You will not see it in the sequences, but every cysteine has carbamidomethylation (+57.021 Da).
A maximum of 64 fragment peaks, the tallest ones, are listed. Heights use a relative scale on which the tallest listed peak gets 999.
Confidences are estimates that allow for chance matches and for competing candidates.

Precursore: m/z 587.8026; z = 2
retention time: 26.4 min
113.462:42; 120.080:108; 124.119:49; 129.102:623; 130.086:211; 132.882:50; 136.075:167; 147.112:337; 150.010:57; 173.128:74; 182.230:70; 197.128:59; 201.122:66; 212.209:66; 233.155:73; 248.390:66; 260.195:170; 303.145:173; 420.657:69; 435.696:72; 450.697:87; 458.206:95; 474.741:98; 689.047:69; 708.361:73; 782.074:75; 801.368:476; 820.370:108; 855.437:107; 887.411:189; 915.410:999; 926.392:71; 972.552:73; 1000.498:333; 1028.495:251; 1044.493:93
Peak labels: 147.112: y1; 260.195: y2; 708.361: y6; 855.437: y7; 801.368: b6; 915.410: b7; 458.206: b7++; 1028.495: b8; 129.102: y1-H2O; 130.086: y1-NH3; 303.145: b2-NH3; 887.411: a7; 1000.498: a8; 120.080: imm F; 136.075: imm Y
Top hit: YRFYGNNIK [99%]
Formula: C55H79N15O14
Calculated mass: 1173.5931 Da
Precursor error: -2.1 ppm
Share of listed intensity explained: 74%
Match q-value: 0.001
Organism: Flavobacterium johnsoniae
Order not shown by the fragments: Y1-R2, Y4-N6

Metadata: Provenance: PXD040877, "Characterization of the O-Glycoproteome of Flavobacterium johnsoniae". Sample origin: Flavobacterium johnsoniae UW101. Recorded for this sample: strain: UW101; extract: SDS-PAGE gel bands, trypsin digest. Proteolysis was carried out with trypsin. MS instrument: Orbitrap Fusion Lumos.